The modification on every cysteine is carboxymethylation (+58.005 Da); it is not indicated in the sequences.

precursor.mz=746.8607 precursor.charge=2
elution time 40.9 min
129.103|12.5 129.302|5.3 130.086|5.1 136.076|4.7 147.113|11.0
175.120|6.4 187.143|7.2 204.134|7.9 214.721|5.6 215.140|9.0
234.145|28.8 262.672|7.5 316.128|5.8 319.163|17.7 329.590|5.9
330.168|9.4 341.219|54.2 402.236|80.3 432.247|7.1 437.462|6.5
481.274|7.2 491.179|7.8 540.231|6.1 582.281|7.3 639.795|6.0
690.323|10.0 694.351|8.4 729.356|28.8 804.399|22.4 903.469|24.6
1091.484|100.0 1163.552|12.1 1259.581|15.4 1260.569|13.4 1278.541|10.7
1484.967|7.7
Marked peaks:
147.113  y1
234.145  y2
402.236  y4
804.399  y7
903.469  y8
1163.552  y10
582.281  y10^2
639.795  y11^2
690.323  y12^2
215.140  b2
330.168  b3
491.179  b4
1091.484  b9
1259.581  b11
129.103  y1-H2O
130.086  y1-NH3
1260.569  y11-H2O
187.143  a2
Putative peptide: LTDCVVMRDPASK [near certain]
Formula: C61H105N17O22S2
Calculated monoisotopic mass: 1491.7061 Da
Matched intensity: 65%
Backbone bonds with an ion: 9 of 12
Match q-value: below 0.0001
Protein: Heterogeneous nuclear ribonucleoproteins A2/B1 (Hnrnpa2b1, O88569)
Location: 47-59
Residues the ladder does not order: M7-D9, P10-A11

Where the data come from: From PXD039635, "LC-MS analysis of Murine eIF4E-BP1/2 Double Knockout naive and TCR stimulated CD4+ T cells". Species of origin: Mus musculus. Experimental condition: material: CD4+ T cells. The peptides come from proteins digested with trypsin. The mass spectrometer used for acquisition was Orbitrap Fusion.